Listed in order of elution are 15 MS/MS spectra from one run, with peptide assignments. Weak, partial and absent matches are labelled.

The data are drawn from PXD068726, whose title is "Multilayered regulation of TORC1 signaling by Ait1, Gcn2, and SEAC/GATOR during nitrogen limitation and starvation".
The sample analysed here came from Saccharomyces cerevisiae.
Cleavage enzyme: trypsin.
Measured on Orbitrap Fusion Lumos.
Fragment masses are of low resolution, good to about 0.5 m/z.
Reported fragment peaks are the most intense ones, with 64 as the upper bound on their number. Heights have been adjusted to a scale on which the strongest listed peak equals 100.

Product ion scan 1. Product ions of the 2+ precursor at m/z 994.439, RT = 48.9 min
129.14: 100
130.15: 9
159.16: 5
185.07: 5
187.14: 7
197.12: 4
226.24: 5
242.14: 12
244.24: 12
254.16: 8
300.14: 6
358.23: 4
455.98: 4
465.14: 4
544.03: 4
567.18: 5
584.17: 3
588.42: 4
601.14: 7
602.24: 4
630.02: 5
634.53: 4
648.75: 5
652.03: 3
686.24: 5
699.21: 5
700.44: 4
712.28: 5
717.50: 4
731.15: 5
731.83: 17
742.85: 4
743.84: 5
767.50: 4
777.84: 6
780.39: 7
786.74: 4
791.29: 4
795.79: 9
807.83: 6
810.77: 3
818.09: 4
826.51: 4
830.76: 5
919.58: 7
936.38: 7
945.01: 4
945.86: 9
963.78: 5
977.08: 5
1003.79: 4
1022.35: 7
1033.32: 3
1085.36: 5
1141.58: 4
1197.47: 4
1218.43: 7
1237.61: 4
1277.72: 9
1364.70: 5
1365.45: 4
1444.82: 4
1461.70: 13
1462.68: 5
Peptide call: GEIKPSSGTNSTEC(+57.02)QS(+79.97)PK as its M+1 isotope - 0.70; alternatively GEIKPSSGT(+79.97)NSTEC(+57.02)QSPK as its M+1 isotope - 0.10; alternatively GEIKPSS(+79.97)GTNSTEC(+57.02)QSPK as its M+1 isotope - 0.05; alternatively GEIKPS(+79.97)SGTNSTEC(+57.02)QSPK as its M+1 isotope - 0.05
The doubt is over which residue is modified.
Taxon: Saccharomyces cerevisiae
Measured neutral mass: 1986.863 Da (M+1 peak)
Peaks accounted for, taking the likeliest candidate:
129.14	y1-H2O
159.16	a2
187.14	b2
226.24	y2-H2O
244.24	y2
300.14	b3
601.14	y5-H3PO4
731.83	y13²⁺
795.79	y15-H3PO4²⁺
1141.58	b12-H2O
1277.72	y12-H3PO4
1364.70	y13-H3PO4
1461.70	y14-H3PO4

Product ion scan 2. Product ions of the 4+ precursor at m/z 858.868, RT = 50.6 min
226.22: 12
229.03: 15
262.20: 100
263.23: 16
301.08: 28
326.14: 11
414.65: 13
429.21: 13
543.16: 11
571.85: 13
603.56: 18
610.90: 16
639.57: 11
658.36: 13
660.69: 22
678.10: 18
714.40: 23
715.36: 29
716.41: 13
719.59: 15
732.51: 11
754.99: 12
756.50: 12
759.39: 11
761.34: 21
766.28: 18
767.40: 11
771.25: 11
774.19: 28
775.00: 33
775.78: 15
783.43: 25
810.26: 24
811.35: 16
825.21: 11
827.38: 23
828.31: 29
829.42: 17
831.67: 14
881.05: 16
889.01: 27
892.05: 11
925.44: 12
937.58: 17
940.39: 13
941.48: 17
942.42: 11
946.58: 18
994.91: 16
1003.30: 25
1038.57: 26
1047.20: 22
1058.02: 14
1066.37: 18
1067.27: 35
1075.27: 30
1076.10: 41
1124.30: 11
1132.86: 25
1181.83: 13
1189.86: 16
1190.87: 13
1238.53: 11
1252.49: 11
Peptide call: YHQNNGIINNDGSNN(+0.98)NDNNNSNNNNREDSR - 0.20; alternatively YHQNN(+0.98)GIINNDGSNNNDNNNSNNNNREDSR - 0.15; alternatively YHQNNGIINNDGSNNN(+0.98)DNNNSNNNNREDSR - 0.15; alternatively YHQNNGIINNDGSNNNDNNNSNNN(+0.98)NREDSR - 0.10; alternatively other - 0.40
The doubt is over which residue is modified.
Measured neutral mass: 3431.443 Da
Peaks accounted for, taking the likeliest candidate:
262.20	y2
301.08	b2
429.21	b3
543.16	b4
714.40	b6 or b13²⁺
759.39	y6-NH3
827.38	b7
889.01	y15²⁺
940.39	b8
946.58	y16²⁺
1003.30	y17²⁺
1047.20	y18²⁺
1075.27	y19²⁺
1132.86	y20²⁺
1189.86	y21²⁺

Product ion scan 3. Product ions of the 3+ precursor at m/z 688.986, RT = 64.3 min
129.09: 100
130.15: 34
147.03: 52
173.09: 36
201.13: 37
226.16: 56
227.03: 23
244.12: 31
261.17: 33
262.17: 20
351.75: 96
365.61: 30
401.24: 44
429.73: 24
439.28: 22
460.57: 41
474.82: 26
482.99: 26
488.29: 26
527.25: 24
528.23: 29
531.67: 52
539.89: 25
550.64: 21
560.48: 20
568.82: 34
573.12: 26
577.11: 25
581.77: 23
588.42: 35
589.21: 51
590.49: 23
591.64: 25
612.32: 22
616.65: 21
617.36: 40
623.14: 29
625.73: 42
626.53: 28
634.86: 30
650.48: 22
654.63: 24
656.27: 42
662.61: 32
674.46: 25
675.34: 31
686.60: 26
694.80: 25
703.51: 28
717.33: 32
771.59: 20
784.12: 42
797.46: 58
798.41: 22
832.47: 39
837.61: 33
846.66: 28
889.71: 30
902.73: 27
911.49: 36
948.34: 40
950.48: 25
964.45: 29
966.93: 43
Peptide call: RRSSY(+79.97)AFNNGN(+0.98)GATNLNK - 0.85; alternatively other - 0.15
Bond coverage: 12 of 17
Taxon: Saccharomyces cerevisiae
Measured neutral mass: 2063.936 Da
Peaks accounted for:
129.09	a1 or y1-H2O
147.03	y1
244.12	b4²⁺ or y2-NH3
261.17	y2
365.61	b5²⁺
401.24	b6²⁺
474.82	b7²⁺
488.29	y4
531.67	b8²⁺
589.21	y5
617.36	b10²⁺
703.51	b12²⁺
717.33	y7
832.47	y8
846.66	b15²⁺
902.73	b16²⁺
948.34	b7

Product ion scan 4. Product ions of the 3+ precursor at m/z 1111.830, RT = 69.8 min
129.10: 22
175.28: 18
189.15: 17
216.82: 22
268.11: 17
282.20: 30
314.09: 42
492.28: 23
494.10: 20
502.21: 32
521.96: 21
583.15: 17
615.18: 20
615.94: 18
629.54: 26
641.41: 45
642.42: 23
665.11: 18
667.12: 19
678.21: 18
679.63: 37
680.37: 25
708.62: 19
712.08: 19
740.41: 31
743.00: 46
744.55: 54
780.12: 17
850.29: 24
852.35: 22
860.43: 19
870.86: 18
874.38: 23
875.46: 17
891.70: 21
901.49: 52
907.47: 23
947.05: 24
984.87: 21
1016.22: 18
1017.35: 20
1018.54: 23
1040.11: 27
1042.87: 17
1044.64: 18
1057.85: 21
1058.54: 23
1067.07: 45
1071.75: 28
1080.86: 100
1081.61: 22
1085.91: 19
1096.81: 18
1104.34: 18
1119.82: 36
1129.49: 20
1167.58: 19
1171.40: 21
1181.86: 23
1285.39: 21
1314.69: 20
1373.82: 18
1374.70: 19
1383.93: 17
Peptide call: KQQHRPVPATSAGEPTDETEPES(+79.97)DTEVETS as its M+1 isotope - 0.30; alternatively KQQHRPVPATSAGEPTDET(+79.97)EPESDTEVETS as its M+1 isotope - 0.15; alternatively KQQHRPVPATSAGEPT(+79.97)DETEPESDTEVETS as its M+1 isotope - 0.15; alternatively KQQHRPVPATSAGEPTDETEPESDT(+79.97)EVETS as its M+1 isotope - 0.10; alternatively other - 0.30
The doubt is over which residue is modified.
Measured neutral mass: 3332.468 Da (M+1 peak)
Peaks accounted for, taking the likeliest candidate:
129.10	b2²⁺
189.15	y2-H2O
521.96	b9²⁺
665.11	y6
679.63	b13²⁺
744.55	b14²⁺
780.12	y7
874.38	b7
875.46	b7 13C
1016.22	b19²⁺
1071.75	b20-H2O²⁺
1080.86	b20²⁺
1129.49	b21²⁺

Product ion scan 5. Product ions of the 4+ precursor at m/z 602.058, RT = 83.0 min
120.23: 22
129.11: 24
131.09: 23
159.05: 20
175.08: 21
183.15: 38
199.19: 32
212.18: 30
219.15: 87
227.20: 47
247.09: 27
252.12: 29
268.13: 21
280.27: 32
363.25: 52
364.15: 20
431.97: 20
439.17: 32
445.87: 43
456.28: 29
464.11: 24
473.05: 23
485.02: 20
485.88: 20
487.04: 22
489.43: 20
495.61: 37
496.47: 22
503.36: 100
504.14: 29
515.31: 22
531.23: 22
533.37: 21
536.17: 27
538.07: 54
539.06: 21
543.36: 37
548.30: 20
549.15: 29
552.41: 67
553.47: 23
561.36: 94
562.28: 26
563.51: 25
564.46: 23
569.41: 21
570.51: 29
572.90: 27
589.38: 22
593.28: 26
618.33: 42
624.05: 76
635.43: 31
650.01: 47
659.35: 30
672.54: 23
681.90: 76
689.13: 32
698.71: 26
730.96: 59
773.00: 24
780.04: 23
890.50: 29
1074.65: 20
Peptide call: GTS(+79.97)PIPNLNIDKPSPSASSASKR as its M+1 isotope - 0.90
Bond coverage: 10 of 22
Taxon: Saccharomyces cerevisiae
Measured neutral mass: 2404.203 Da (M+1 peak)
Peaks accounted for:
131.09	a2
159.05	b2
175.08	y1
445.87	y9²⁺
489.43	y10²⁺
531.23	y5-NH3
536.17	b5
538.07	y11²⁺
548.30	y5
624.05	y18³⁺
635.43	y6
659.35	y13²⁺
773.00	y15²⁺
890.50	y9
1074.65	y11

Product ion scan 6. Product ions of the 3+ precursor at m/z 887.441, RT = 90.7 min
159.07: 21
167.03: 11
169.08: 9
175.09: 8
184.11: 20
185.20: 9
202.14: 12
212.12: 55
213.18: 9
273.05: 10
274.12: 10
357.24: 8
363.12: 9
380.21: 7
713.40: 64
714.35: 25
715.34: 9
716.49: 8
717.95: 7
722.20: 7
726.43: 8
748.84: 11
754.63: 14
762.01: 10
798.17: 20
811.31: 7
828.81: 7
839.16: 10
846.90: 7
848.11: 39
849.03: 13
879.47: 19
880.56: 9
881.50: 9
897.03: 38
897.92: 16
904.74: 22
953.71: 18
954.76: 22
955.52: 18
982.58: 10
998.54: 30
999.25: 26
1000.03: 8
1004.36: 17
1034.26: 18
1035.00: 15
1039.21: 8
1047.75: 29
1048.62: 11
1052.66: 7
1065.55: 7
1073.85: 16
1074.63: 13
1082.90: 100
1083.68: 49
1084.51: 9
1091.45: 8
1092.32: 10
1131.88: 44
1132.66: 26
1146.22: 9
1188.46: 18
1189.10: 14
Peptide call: SVPNPASTLTASQSNARPS(+79.97)PPTAATR as its M+1 isotope - 0.55; alternatively SVPNPASTLTASQS(+79.97)NARPSPPTAATR as its M+1 isotope - 0.15; alternatively SVPNPASTLTASQSN(+0.98)ARPS(+79.97)PPTAATR - 0.10; alternatively SVPNPASTLTAS(+79.97)QSNARPSPPTAATR as its M+1 isotope - 0.10
Taxon: Saccharomyces cerevisiae
Measured neutral mass: 2659.301 Da (M+1 peak)
Peaks accounted for, taking the likeliest candidate:
159.07	a2
169.08	b2-H2O
175.09	y1
357.24	y7²⁺
380.21	b4-H2O
713.40	y7
714.35	y7 13C
726.43	a8
762.01	y15-H3PO4²⁺
811.31	y15²⁺
846.90	y16²⁺
848.11	y17-H3PO4²⁺
879.47	y9-H3PO4
897.03	y17²⁺
904.74	y18-H3PO4²⁺
953.71	y18²⁺
998.54	y20-H3PO4²⁺
1004.36	y19²⁺
1034.26	y21-H3PO4²⁺
1047.75	y20²⁺
1082.90	y21²⁺ or y22-H3PO4²⁺
1131.88	y22²⁺
1188.46	y23²⁺ or y24-H3PO4²⁺

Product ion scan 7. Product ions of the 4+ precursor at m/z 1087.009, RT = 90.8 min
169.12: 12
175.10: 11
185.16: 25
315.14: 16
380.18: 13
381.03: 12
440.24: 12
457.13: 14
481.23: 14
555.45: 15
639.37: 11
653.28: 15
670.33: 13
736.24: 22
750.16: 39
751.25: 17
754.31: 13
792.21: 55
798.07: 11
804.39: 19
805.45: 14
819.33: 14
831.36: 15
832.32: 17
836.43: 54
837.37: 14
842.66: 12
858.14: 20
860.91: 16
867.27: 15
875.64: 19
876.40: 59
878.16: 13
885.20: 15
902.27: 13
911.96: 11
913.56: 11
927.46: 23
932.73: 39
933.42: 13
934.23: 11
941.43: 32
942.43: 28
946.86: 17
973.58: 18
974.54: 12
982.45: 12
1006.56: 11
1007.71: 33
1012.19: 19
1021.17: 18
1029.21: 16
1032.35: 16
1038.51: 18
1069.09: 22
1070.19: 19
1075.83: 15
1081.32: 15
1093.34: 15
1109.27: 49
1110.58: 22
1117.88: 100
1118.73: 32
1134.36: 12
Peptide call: FQQREDHPAPATESSSLMPPANTTAT(+79.97)PLNSNHPSYNSIR as its M+1 isotope - 0.30; alternatively FQQREDHPAPATESSSLMPPANTTAT(+79.97)PLNSNHPSYN(+0.98)SIR - 0.15; alternatively FQQREDHPAPATESSSLMPPANTTAT(+79.97)PLNSN(+0.98)HPSYNSIR - 0.10; alternatively FQQREDHPAPATESSSLMPPANTT(+79.97)ATPLNSNHPSYNSIR as its M+1 isotope - 0.05; alternatively other - 0.40
Measured neutral mass: 4344.007 Da (M+1 peak)
Peaks accounted for, taking the likeliest candidate:
175.10	y1
555.45	b9²⁺
639.37	b11²⁺
750.16	y13²⁺
798.07	b14²⁺ or b22³⁺
804.39	b6
836.43	y7
837.37	y7 13C
941.43	b7
973.58	y8
974.54	y8 13C
1038.51	b8
1117.88	y20²⁺

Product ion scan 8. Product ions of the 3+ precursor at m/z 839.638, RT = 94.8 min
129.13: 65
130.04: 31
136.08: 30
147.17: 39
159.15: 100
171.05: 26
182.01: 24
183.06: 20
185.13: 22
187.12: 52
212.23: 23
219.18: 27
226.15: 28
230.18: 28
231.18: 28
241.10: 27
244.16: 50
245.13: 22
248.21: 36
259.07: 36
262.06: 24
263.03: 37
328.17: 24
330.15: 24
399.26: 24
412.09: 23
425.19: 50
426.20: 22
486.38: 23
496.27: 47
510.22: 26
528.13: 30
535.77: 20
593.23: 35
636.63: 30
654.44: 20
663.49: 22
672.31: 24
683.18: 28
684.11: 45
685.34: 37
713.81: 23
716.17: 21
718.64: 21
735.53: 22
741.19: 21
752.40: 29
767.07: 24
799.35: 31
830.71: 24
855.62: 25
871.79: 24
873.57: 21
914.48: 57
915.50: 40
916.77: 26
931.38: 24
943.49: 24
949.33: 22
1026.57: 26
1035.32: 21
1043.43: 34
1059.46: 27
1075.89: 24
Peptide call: DM(+15.99)ENSNGS(+79.97)GLNEEEDDGMAYDK as its M+1 isotope - 0.70; alternatively DM(+15.99)ENS(+79.97)NGSGLNEEEDDGMAYDK as its M+1 isotope - 0.30
The doubt is over which residue is modified.
Taxon: Saccharomyces cerevisiae
Measured neutral mass: 2515.892 Da (M+1 peak)
Peaks accounted for, taking the likeliest candidate:
129.13	y1-H2O
136.08	immonium Y
147.17	y1
262.06	y2
263.03	b2
425.19	y3
496.27	y4
593.23	b5
799.35	y7
914.48	y8
915.50	y8 13C
916.77	b16²⁺
931.38	b8
1043.43	y9

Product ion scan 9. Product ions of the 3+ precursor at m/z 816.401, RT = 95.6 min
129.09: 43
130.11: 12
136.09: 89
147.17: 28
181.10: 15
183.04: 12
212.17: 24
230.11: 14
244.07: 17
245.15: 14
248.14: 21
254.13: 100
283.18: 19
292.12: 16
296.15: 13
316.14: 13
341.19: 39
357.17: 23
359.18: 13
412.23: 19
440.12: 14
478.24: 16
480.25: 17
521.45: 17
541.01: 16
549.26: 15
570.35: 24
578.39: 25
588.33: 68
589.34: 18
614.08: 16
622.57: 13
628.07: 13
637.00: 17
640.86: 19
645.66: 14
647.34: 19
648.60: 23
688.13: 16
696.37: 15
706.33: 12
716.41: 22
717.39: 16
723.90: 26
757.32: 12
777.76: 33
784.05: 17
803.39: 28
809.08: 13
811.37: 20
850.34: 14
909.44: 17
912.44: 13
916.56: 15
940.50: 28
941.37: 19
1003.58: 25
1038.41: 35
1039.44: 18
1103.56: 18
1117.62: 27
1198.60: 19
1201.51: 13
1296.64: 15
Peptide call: RPS(+79.97)LLFDEYQNSVTKPNETK as its M+1 isotope - 0.99
Bond coverage: 12 of 19
Taxon: Saccharomyces cerevisiae
Measured neutral mass: 2446.181 Da (M+1 peak)
Peaks accounted for:
129.09	a1 or y1-H2O
136.09	immonium Y
147.17	y1
230.11	y2-H2O
248.14	y2
254.13	b2
359.18	y3-H2O or y6²⁺
549.26	b5-H3PO4
588.33	y5
589.34	y5 13C
647.34	b5
716.41	y6
811.37	b7-H3PO4
909.44	b7
916.56	y8
940.50	b8-H3PO4
941.37	b8-H3PO4 13C
1003.58	y9
1038.41	b8
1039.44	b8 13C
1103.56	b9-H3PO4
1117.62	y10
1201.51	b9

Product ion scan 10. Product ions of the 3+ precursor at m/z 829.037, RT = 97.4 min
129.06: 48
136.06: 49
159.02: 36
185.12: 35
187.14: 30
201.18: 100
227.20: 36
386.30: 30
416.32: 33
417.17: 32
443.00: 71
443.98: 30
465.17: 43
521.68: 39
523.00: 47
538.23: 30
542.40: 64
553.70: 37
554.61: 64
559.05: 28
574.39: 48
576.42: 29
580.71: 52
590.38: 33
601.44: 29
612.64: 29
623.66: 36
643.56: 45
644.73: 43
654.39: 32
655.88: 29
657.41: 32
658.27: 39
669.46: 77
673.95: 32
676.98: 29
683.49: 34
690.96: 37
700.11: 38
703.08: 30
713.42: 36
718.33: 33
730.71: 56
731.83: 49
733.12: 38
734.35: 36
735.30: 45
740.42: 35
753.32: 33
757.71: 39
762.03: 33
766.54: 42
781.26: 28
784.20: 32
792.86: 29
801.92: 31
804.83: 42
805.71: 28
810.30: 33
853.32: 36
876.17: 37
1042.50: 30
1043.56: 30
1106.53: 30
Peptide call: DLSTLVHSSS(+79.97)PSTSSNM(+15.99)DVGNPR as its M+1 isotope - 0.45; alternatively DLSTLVHSS(+79.97)SPSTSSNM(+15.99)DVGNPR as its M+1 isotope - 0.10; alternatively DLSTLVHSSSPSTSS(+79.97)NM(+15.99)DVGNPR as its M+1 isotope - 0.10; alternatively DLSTLVHSSSPSTS(+79.97)SNM(+15.99)DVGNPR as its M+1 isotope - 0.10; alternatively other - 0.25
The doubt is over which residue is modified.
Measured neutral mass: 2484.089 Da (M+1 peak)
Peaks accounted for, taking the likeliest candidate:
201.18	a2
386.30	y3
542.40	y5
601.44	a6
657.41	y6
740.42	b14²⁺
766.54	b7
784.20	b15²⁺

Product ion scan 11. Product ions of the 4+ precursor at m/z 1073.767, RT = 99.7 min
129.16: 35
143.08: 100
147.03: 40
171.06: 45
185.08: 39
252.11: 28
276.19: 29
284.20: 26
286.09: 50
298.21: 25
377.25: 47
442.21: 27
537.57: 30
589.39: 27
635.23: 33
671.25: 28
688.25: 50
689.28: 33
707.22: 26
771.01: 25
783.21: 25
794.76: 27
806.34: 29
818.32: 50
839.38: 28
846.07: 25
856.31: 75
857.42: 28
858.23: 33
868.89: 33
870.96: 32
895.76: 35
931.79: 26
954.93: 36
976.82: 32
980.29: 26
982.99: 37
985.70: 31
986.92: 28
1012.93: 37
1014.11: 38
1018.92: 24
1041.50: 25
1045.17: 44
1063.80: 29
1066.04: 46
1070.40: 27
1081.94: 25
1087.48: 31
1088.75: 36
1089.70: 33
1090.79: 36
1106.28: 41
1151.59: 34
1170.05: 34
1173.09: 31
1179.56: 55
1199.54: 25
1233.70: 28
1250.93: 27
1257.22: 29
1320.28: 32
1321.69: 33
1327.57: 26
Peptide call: AVDSSNN(+0.98)ASNTVPSPIKQEEGLNSTVAEREET(+79.97)PAPTITEK - 0.50; alternatively AVDSSN(+0.98)NASNTVPSPIKQEEGLNSTVAEREET(+79.97)PAPTITEK - 0.30; alternatively AVDSSNNASN(+0.98)TVPSPIKQEEGLNSTVAEREET(+79.97)PAPTITEK - 0.05; alternatively other - 0.15
Taxon: Saccharomyces cerevisiae
Measured neutral mass: 4291.039 Da
Peaks accounted for, taking the likeliest candidate:
143.08	a2
147.03	y1
171.06	b2
276.19	y2
286.09	b3
377.25	y3
442.21	b5-H2O
671.25	b7-H2O or y6-NH3
688.25	y6
839.38	y8-NH3
856.31	y8
857.42	y8 13C
1320.28	y24-H3PO4²⁺
1327.57	b14-H2O

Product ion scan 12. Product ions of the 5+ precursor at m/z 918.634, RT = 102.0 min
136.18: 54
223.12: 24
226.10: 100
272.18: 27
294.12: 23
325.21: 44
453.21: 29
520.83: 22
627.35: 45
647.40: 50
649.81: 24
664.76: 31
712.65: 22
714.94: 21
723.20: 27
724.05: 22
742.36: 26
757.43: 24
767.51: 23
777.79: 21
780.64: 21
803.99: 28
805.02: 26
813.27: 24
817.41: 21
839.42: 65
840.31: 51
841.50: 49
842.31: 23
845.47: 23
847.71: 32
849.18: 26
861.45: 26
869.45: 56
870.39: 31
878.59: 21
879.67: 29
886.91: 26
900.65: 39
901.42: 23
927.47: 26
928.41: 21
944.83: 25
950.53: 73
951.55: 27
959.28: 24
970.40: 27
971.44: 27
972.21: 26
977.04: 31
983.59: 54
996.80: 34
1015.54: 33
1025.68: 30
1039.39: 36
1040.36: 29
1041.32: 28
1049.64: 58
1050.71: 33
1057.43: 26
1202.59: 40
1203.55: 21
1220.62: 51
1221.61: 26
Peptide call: NNSHC(+57.02)EVESYPQVPPVTHDIHKS(+79.97)PTLHSTS(+79.97)PLPDEIIPR as its M+1 isotope - 0.40; alternatively NNSHC(+57.02)EVESYPQVPPVTHDIHKS(+79.97)PTLHS(+79.97)TSPLPDEIIPR as its M+1 isotope - 0.10; alternatively NNSHC(+57.02)EVESYPQVPPVTHDIHKS(+79.97)PTLHST(+79.97)SPLPDEIIPR as its M+1 isotope - 0.05; alternatively NNSHC(+57.02)EVESYPQVPPVTHDIHKSPTLHS(+79.97)TS(+79.97)PLPDEIIPR as its M+1 isotope - 0.05; alternatively other - 0.40
The doubt is over which residue is modified.
Measured neutral mass: 4588.134 Da (M+1 peak)
Peaks accounted for, taking the likeliest candidate:
136.18	immonium Y
272.18	y2
453.21	b4
627.35	y5
742.36	y6 or b6
839.42	y7
970.40	b8
1015.54	y26³⁺
1025.68	y18-H3PO4²⁺
1039.39	b9-H2O
1040.36	b9-H2O 13C
1049.64	y9
1050.71	y9 13C
1057.43	b9
1220.62	b10
1221.61	b10 13C

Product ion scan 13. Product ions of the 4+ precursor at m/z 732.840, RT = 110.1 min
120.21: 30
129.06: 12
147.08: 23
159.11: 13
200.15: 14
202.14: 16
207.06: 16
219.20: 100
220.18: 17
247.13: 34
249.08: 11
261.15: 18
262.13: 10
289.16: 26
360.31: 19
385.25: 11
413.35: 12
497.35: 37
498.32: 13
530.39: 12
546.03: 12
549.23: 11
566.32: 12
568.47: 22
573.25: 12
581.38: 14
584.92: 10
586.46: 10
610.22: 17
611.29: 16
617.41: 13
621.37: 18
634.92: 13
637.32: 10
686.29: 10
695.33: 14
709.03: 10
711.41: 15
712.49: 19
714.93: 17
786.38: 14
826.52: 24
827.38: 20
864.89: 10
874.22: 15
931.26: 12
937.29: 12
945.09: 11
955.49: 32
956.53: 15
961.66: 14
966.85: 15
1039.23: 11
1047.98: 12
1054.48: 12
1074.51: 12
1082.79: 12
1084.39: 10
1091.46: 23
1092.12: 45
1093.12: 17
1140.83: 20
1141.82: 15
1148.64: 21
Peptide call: VFSSNLSYANHLEES(+79.97)DVEDTLHVNK as its M+1 isotope - 0.80; alternatively VFSSNLS(+79.97)YANHLEESDVEDTLHVNK as its M+1 isotope - 0.10
The doubt is over which residue is modified.
Taxon: Saccharomyces cerevisiae
Measured neutral mass: 2927.331 Da (M+1 peak)
Peaks accounted for, taking the likeliest candidate:
120.21	immonium F
129.06	y1-H2O
147.08	y1
219.20	a2
247.13	b2
261.15	y2
360.31	y3
497.35	y4
498.32	y4 13C
610.22	y5
711.41	y6
826.52	y7
955.49	y8
956.53	y8 13C
1054.48	y9
1140.83	y19²⁺

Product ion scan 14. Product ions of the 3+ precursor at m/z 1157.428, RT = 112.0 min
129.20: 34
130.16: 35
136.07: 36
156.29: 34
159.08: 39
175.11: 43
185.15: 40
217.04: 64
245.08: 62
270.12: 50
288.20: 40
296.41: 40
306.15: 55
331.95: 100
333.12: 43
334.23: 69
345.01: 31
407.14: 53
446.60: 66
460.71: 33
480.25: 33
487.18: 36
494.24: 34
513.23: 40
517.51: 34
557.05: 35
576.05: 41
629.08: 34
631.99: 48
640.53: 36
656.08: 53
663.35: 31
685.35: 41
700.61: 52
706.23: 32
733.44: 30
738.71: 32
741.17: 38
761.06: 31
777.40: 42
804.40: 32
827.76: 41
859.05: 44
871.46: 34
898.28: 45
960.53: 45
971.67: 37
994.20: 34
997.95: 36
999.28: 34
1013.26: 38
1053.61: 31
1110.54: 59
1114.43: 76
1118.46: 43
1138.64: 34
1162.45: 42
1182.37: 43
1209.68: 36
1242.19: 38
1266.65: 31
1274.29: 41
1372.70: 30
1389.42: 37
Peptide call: M(+15.99)WLEQHPDGVTNEYQGPRS(+79.97)DDEDDEDS(+79.97)E as its M+1 isotope - 0.35; alternatively M(+15.99)WLEQHPDGVTNEY(+79.97)QGPRSDDEDDEDS(+79.97)E as its M+1 isotope - 0.30; alternatively M(+15.99)WLEQHPDGVTNEY(+79.97)QGPRS(+79.97)DDEDDEDSE as its M+1 isotope - 0.05; alternatively M(+15.99)WLEQHPDGVT(+79.97)NEYQGPRSDDEDDEDS(+79.97)E as its M+1 isotope - 0.05; alternatively other - 0.25
The doubt is over which residue is modified.
Measured neutral mass: 3469.262 Da (M+1 peak)
Peaks accounted for, taking the likeliest candidate:
136.07	immonium Y
159.08	immonium W
217.04	y2-H3PO4
306.15	a2
334.23	b2
576.05	b4 or y5-H3PO4
777.40	b13²⁺
859.05	b14²⁺
1053.61	b8
1110.54	b9
1266.65	y21²⁺

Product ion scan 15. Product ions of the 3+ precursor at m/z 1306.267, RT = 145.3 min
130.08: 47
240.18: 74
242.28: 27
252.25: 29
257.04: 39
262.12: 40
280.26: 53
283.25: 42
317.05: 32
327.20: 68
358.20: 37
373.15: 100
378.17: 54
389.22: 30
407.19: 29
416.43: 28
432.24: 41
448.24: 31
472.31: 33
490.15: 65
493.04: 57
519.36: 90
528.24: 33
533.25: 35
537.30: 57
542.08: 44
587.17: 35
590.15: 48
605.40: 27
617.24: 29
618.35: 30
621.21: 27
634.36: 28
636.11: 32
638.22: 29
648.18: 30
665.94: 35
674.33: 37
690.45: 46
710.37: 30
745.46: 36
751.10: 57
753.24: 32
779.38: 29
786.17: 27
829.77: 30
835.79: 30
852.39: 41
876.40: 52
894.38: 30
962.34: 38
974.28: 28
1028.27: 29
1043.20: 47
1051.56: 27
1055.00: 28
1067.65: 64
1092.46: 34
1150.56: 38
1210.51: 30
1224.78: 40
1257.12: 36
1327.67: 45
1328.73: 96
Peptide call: EKS(+79.97)PIPEMPSWFSSTASQQLYNPYNTTNFVEDK as its M+1 isotope - 0.90
Bond coverage: 6 of 32
Taxon: Saccharomyces cerevisiae
Measured neutral mass: 3915.779 Da (M+1 peak)
Peaks accounted for:
262.12	y2
327.20	b3-H3PO4
407.19	b3-H2O
490.15	y4
537.30	b5-H3PO4
617.24	b5-H2O
618.35	b5-NH3
634.36	b6-H3PO4
751.10	y6
852.39	y7
894.38	b8-H3PO4
974.28	b8-H2O
1067.65	y9
1327.67	y11